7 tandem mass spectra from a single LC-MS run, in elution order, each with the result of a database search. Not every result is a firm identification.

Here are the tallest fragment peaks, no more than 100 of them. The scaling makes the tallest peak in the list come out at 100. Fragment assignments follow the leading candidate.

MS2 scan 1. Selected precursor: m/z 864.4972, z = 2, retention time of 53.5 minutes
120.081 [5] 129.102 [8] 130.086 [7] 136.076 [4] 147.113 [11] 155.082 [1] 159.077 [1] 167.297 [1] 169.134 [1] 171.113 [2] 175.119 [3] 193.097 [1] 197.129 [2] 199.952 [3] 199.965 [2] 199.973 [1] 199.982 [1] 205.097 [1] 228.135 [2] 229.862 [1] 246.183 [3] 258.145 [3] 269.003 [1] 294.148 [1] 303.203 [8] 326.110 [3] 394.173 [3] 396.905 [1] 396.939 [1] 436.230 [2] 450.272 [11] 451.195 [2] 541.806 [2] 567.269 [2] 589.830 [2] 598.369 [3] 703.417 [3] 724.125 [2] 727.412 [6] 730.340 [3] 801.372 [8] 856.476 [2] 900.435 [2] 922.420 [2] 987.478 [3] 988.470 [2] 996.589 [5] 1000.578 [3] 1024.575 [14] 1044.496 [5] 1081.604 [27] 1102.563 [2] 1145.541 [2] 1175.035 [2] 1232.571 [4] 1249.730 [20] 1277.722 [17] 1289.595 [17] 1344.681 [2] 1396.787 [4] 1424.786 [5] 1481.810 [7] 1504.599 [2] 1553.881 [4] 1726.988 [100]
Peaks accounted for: y1 = 147.113, y2 = 246.183, y3 = 303.203, y4 = 450.272, y7 = 703.417, y10 = 1000.578, b2 = 159.077, b3 = 258.145, b6 = 598.369, b7 = 727.412, b10 = 1024.575, b11 = 1081.604, b12^2+ = 589.830, b13 = 1277.722, b14 = 1424.786, b15 = 1481.810, y1-H2O = 129.102, y1-NH3 = 130.086, a10 = 996.589, a13 = 1249.730, precursor = 1726.988, imm F = 120.081
Peptide call: SAVALREPSLGPVFGVK via the M+1 peak
Assignment confidence: firm
Lower-ranked matches: nothing close
Matched intensity: 71%; Precursor neutral mass: 1726.980 Da (M+1 peak)

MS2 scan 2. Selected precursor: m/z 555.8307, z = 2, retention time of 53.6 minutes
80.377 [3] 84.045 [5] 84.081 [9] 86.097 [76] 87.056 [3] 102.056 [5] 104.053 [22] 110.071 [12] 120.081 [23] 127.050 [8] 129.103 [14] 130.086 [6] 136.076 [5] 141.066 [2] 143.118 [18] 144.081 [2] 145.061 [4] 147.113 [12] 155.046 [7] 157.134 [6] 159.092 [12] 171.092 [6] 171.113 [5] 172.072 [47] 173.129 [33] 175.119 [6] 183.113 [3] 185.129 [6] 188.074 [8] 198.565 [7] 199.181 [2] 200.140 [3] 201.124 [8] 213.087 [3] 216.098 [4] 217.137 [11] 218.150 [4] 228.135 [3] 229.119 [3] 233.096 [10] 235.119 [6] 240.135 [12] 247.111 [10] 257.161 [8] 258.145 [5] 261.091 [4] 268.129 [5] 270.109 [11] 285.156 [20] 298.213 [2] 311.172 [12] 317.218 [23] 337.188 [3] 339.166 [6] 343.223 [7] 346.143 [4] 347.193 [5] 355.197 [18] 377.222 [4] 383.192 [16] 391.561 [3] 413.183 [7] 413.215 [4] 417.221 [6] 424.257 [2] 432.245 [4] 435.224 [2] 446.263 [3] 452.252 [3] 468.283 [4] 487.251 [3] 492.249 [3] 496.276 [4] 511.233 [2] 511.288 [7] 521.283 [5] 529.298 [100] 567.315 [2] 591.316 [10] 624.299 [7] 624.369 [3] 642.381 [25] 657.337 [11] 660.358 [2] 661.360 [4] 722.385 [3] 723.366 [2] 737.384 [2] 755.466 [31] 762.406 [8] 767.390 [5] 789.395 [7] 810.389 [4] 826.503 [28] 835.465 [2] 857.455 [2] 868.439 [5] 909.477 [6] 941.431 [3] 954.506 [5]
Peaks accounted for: y1 = 147.113, y3 = 317.218, y4 = 432.245, y5 = 529.298, y6 = 642.381, y7 = 755.466, y8 = 826.503, b2 = 172.072, b3 = 285.156, y1-H2O = 129.103, y1-NH3 = 130.086, y5-H2O = 511.288, y6-H2O = 624.369, b2-NH3 = 155.046, b3-NH3 = 268.129, b4-NH3 = 339.166, b5-NH3 = 452.252, a3 = 257.161, internal GI-CO = 143.118, internal LA-CO = 157.134, internal GI = 171.113, internal LA = 185.129, internal NL-CO = 200.140, internal PD = 213.087, internal NL = 228.135, internal PDG = 270.109, internal LAL = 298.213, internal IPDG = 383.192, imm K-NH3 = 84.081, imm L/I = 86.097, imm N = 87.056
Peptide call: GNLALIPDGIK
Assignment confidence: firm
Lower-ranked matches: nothing close
Matched intensity: 54%; Precursor neutral mass: 1109.647 Da; Peptide ends: one end was not made by the enzyme

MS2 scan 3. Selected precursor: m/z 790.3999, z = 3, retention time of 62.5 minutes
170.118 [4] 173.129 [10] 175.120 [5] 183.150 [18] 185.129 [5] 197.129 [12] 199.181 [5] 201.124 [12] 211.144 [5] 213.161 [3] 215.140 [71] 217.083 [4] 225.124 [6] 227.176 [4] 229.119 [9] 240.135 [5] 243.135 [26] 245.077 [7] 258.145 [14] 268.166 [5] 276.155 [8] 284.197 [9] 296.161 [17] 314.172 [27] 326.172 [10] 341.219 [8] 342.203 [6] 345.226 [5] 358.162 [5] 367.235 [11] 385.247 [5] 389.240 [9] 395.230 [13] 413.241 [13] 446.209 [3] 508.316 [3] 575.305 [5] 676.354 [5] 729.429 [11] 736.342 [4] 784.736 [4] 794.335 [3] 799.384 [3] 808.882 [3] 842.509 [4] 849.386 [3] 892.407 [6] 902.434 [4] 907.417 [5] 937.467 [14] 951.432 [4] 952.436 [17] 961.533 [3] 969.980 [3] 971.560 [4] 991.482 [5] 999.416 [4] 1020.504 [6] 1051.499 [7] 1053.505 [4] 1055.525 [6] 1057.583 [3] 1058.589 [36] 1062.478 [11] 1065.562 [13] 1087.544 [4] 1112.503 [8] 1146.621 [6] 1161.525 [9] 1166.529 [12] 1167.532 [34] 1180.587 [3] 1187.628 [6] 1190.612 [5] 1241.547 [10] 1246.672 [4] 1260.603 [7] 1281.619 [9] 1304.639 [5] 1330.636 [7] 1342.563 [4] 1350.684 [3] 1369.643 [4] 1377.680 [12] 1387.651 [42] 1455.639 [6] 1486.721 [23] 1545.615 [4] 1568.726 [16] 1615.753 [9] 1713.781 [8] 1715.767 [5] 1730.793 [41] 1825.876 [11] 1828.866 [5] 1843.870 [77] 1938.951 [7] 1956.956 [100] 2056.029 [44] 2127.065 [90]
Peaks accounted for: y2 = 276.155, y3 = 389.240, y5 = 575.305, y6 = 676.354, y8 = 937.467, y9 = 1065.562, y12 = 1330.636, y13 = 1387.651, y14 = 1486.721, y15 = 1615.753, y16 = 1730.793, y17 = 1843.870, y18 = 1956.956, y19 = 2056.029, y20 = 2127.065, b2 = 243.135, b3 = 314.172, b4 = 413.241, b13 = 1304.639, y2-H2O = 258.145, y13-H2O = 1369.643, y15-H2O^2+ = 799.384, y17-H2O = 1825.876, y18-H2O = 1938.951, y18-H2O^2+ = 969.980, y20-NH3^2+ = 1055.525, b2-H2O = 225.124, b3-H2O = 296.161, b4-H2O = 395.230, b5-H2O = 508.316, a2 = 215.140, a4 = 385.247, internal IA = 185.129, internal LL-CO = 199.181, internal LD-CO = 201.124, internal VL = 213.161, internal DE-CO = 217.083, internal LL = 227.176, internal LD = 229.119, internal DE = 245.077, internal IAV = 284.197, internal LLD = 342.203, internal LDE = 358.162
Peptide call: EIAVLLDEVGGADKFNTGEIEK with a sodium ion in place of a proton (+21.982 Da) (unlocalised)
Assignment confidence: good
Lower-ranked matches: nothing close
Precursor neutral mass: 2368.178 Da

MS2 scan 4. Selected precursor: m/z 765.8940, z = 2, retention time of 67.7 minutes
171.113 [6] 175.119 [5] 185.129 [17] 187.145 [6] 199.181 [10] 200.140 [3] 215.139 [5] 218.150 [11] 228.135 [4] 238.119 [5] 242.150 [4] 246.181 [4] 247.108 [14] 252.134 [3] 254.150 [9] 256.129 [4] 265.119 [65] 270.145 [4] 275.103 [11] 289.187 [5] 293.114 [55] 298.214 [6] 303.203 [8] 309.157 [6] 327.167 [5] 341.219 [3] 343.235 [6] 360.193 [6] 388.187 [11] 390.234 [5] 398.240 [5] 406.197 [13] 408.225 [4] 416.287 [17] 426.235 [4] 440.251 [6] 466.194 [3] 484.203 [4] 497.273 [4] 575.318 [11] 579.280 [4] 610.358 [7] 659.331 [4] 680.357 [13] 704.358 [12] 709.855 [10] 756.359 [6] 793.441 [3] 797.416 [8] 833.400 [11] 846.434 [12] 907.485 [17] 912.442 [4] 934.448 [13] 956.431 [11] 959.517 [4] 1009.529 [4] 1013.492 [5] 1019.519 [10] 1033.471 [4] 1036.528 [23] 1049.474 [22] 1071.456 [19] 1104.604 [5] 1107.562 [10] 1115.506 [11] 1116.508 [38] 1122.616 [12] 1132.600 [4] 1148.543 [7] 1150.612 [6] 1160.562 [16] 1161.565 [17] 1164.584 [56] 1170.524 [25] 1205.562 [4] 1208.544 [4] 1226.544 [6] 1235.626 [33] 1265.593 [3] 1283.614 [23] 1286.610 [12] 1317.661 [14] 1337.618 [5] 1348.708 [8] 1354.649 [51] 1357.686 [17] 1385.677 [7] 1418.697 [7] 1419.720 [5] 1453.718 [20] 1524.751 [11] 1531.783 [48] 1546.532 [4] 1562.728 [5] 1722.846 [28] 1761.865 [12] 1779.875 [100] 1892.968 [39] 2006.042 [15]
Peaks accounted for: y2 = 246.181, y3 = 303.203, y4 = 416.287, y8 = 912.442, y9 = 1013.492, y10 = 1160.562, b2 = 215.139, b7 = 756.359, b10 = 1115.506, y6-H2O = 610.358, b3-H2O = 254.150, a2 = 187.145, y10 isotope = 1161.565
Peptide call: ITGVFTDFPDIGVK, carrying a sodium ion in place of a proton (+21.982 Da) at an undetermined site
Assignment confidence: tentative
Lower-ranked matches: nothing close
Precursor neutral mass: 1529.773 Da

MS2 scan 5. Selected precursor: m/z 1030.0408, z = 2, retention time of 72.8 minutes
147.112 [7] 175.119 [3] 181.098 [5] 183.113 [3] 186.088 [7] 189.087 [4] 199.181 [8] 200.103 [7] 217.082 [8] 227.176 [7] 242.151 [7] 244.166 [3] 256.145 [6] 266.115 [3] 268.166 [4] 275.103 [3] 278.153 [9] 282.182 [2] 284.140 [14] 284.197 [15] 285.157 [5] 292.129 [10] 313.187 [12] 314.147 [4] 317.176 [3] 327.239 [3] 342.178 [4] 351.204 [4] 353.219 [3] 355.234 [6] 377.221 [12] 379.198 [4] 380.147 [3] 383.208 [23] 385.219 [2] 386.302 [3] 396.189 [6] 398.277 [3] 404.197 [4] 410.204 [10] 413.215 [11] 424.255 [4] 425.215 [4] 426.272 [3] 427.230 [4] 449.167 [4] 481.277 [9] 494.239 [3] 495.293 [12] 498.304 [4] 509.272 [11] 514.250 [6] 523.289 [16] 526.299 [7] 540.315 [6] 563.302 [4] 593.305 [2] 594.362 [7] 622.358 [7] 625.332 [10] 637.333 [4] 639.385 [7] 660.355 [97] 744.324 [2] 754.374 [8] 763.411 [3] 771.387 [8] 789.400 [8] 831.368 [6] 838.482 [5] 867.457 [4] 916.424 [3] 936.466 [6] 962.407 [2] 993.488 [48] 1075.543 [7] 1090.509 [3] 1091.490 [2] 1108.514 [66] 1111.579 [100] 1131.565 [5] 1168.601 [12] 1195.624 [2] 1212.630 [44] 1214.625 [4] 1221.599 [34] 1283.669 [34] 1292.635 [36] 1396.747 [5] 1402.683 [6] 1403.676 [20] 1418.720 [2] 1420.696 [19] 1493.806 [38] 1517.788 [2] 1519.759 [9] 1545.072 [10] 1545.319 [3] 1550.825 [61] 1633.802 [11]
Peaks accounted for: y1 = 147.112, y2 = 278.153, y3 = 377.221, y4 = 563.302, y5 = 660.355, y6 = 789.400, y7 = 936.466, y8 = 993.488, y9 = 1108.514, y10 = 1221.599, y11 = 1292.635, y12 = 1420.696, y13 = 1519.759, y14 = 1633.802, b2 = 227.176, b3 = 284.197, b4 = 355.234, b5 = 426.272, b6 = 540.315, b7 = 639.385, b9 = 838.482, y6-H2O = 771.387, y9-H2O = 1090.509, y9-NH3 = 1091.490, y12-H2O = 1402.683, y12-NH3 = 1403.676, b6-NH3 = 523.289, b7-NH3 = 622.358, a2 = 199.181, a4 = 327.239, a5 = 398.277, internal AN = 186.088, internal QA = 200.103, internal LGA = 242.151, internal PW-CO = 256.145, internal PW = 284.140, internal ANV = 285.157, internal QAL = 313.187, internal GAAN = 314.147, internal NVQ = 342.178, internal PWV = 383.208, internal ANVQ = 413.215, internal N[Deamidated]GFE = 449.167, internal PWVM = 514.250
Peptide call: ILGAANVQALN[Deamidated]GFEPWVMK
Assignment confidence: firm
Lower-ranked matches: nothing close
Matched intensity: 53%; Precursor neutral mass: 2058.067 Da

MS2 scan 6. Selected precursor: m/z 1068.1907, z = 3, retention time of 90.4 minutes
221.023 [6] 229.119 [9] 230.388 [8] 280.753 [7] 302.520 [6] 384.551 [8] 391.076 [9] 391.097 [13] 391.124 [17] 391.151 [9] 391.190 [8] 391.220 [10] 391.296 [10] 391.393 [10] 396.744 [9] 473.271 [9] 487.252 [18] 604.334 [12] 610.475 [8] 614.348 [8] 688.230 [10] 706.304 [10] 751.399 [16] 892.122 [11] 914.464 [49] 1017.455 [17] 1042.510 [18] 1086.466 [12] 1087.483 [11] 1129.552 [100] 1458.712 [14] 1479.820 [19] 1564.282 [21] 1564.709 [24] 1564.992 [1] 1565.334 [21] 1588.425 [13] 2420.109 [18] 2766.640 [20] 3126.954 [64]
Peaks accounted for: y5 = 604.334, y6 = 751.399, y7 = 914.464, y9 = 1129.552, y12 = 1458.712
Peptide call: GDGDLTVSLPLIGNDEM[Oxidation]TDLSQYFNETIK via the M+1 peak
Assignment confidence: tentative
Lower-ranked matches: nothing close
Precursor neutral mass: 3201.550 Da (M+1 peak)

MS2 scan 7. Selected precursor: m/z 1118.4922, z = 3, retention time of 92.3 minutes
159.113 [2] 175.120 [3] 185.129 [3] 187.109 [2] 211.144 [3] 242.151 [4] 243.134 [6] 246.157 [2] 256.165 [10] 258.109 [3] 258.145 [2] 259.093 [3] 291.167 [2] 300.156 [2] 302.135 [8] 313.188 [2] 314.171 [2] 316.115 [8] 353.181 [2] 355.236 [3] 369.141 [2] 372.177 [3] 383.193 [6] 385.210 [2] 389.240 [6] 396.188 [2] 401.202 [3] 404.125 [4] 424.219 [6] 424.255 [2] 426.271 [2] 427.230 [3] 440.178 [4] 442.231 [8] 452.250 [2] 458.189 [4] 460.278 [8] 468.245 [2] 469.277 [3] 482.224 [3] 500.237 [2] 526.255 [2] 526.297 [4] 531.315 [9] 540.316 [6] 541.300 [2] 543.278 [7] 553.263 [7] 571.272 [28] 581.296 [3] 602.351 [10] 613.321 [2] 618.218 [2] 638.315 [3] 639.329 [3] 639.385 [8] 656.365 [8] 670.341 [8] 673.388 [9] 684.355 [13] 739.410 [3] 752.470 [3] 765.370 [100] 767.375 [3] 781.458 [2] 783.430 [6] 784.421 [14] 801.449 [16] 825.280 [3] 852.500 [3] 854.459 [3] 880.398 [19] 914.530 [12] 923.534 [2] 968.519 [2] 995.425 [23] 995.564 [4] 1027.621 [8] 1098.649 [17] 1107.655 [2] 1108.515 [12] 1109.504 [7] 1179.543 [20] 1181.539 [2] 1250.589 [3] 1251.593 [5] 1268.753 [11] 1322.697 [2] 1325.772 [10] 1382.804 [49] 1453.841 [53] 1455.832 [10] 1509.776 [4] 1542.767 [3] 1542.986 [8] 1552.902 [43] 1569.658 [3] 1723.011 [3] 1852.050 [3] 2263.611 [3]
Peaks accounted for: y1 = 175.120, y2 = 246.157, y6 = 765.370, y6^2+ = 383.193, y7 = 880.398, y8 = 995.425, y9 = 1108.515, y10 = 1179.543, y11 = 1250.589, b2 = 187.109, b3 = 302.135, a2 = 159.113, internal AAL = 256.165, internal AAD = 258.109, internal ALD = 300.156, internal C[Carbamidomethyl]NE = 404.125, y11 isotope = 1251.593
Peptide call: SVDLSTALMDVC[Carbamidomethyl]NEYAADM[Oxidation]AALDDPYMQAR via the M+1 peak
Assignment confidence: fair
Lower-ranked matches: SVDLSTALM[Oxidation]DVC[Carbamidomethyl]NEYAADMAALDDPYMQAR via the M+1 peak (speculative)
The peaks do not settle the modification site.
Precursor neutral mass: 3352.455 Da (M+1 peak)

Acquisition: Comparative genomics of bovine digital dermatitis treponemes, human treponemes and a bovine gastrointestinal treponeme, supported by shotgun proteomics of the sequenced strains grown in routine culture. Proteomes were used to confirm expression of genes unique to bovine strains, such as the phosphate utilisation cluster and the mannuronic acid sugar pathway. Sample conditions: organism: Treponema phagedenis; material: cell pellet. Peptides were generated by digestion with trypsin. Spectrometer: Q Exactive.